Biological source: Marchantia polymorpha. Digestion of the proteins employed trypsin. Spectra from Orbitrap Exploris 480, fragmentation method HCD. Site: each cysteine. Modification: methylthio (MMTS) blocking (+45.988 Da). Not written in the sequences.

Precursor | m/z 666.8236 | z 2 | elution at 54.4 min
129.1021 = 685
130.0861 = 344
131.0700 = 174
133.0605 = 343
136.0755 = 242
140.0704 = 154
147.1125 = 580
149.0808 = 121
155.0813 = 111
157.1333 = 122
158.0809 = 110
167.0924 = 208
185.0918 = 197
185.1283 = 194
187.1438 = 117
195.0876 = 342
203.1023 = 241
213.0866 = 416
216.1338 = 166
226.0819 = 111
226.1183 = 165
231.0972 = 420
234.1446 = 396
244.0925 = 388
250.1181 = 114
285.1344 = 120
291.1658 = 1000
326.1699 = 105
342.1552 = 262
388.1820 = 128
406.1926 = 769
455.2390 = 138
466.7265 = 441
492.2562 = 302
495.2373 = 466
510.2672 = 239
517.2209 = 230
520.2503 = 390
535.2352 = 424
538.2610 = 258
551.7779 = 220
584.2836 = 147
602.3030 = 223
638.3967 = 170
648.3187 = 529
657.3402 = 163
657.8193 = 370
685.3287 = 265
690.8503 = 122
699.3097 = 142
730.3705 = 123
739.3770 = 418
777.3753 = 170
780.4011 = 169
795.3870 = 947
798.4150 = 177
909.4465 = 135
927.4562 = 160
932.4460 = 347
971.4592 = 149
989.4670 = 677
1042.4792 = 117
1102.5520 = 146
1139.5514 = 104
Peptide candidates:
* ETIGHFIEN(deam)GSK (confidence 0.99)
Intensity explained: 76%; Bonds covered: 11 of 11; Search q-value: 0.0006; Neutral mass: 1331.633 Da; Order not fixed by the main ion series: none
Fragment matches: y1-H2O 129.1021; y1-NH3 130.0861; y1 147.1125; internal GH-CO 167.0924; internal GH 195.0876; a2 203.1023; b2-H2O 213.0866; y2-H2O 216.1338; b2 231.0972; y2 234.1446; internal HF 285.1344; y3 291.1658; b3-H2O 326.1699; internal GHF 342.1552; y4-H2O 388.1820; y4 406.1926; internal IGHF 455.2390; y8++ 466.7265; y9++ 495.2373; a5 510.2672; y5-H2O 517.2209; b5-H2O 520.2503; y5 535.2352; b5 538.2610; y10++ 551.7779; y11++ 602.3030; y6 648.3187; p-H2O++ 657.8193; b6 685.3287; y7-H2O 777.3753; b7-H2O 780.4011; y7 795.3870; b7 798.4150; b8-H2O 909.4465; b8 927.4562; y8 932.4460; y9-H2O 971.4592; y9 989.4670; b9 1042.4792; y10 1102.5520